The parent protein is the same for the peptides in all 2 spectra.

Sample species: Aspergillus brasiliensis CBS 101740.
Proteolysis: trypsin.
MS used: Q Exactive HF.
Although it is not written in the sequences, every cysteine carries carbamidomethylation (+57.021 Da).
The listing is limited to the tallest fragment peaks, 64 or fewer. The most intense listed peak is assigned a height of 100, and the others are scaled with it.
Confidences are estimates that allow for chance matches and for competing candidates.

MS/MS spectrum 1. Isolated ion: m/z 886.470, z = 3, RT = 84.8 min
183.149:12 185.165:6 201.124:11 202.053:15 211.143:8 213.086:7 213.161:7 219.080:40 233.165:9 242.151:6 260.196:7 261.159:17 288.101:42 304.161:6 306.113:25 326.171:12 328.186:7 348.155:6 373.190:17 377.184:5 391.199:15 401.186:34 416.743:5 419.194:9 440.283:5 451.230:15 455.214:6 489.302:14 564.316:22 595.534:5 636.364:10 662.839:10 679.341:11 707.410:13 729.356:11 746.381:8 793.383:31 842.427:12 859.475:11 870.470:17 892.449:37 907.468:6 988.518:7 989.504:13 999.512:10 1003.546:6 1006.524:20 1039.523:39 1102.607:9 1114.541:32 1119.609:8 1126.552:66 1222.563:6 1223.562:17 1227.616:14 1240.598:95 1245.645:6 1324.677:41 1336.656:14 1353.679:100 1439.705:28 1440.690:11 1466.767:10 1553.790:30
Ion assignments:
y2 260.20
y4 489.30
y5 636.36
y6 707.41
y7 870.47
y8 999.51
y9 1114.54
y10 1227.62
y11 1324.68
y11++ 662.84
y12 1439.71
b6 746.38
b7 859.48
b8 1006.52
b9 1119.61
b6-NH3 729.36
b7-NH3 842.43
b8-H2O 988.52
b8-NH3 989.50
b9-NH3 1102.61
b19-H2O++ 1126.55
internal DPI 326.17
internal LVD 328.19
internal FTQ 377.18
internal PIDE 455.21
ID: QKNFEVLFLVDPIDEYAFTQLK 99%
Likely co-fragmented peptide: AM(+15.99)SILNSFVNDIFER, 2+, precursor 886.43. Ions: b2 219.08, y2 304.16, b3 306.11, b4 419.19, y3 451.23, y4 564.32, y5 679.34, y6 793.38, y7 892.45, y8 1039.52, y10 1240.60, y11 1353.68, y12 1466.77, y13 1553.79

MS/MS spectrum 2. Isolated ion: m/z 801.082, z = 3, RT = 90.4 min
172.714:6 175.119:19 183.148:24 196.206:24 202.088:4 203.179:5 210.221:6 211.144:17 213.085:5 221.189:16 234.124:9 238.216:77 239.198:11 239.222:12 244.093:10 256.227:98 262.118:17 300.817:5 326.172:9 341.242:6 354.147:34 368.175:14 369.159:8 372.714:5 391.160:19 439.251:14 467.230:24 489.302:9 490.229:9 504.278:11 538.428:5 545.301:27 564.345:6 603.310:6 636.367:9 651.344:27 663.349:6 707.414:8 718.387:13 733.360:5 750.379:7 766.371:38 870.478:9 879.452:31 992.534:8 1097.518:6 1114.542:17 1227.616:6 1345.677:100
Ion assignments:
y4 489.30
y5 636.37
y6 707.41
y7 870.48
y9 1114.54
y10 1227.62
b2 262.12
b3 391.16
b4 490.23
b5 603.31
b6 750.38
y9-NH3 1097.52
b6-NH3 733.36
a2 234.12
ID: NFEVLFLVDPIDEYAFTQLK 99%

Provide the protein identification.
Histidine kinase/HSP90-like ATPase domain-containing protein (ASPBRDRAFT_131464, A0A1L9UCE4).

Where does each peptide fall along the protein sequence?
QKNFEVLFLVDPIDEYAFTQLK (487-508), NFEVLFLVDPIDEYAFTQLK (489-508).

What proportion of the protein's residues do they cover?
Sequence coverage is 3% (22 of 702 residues).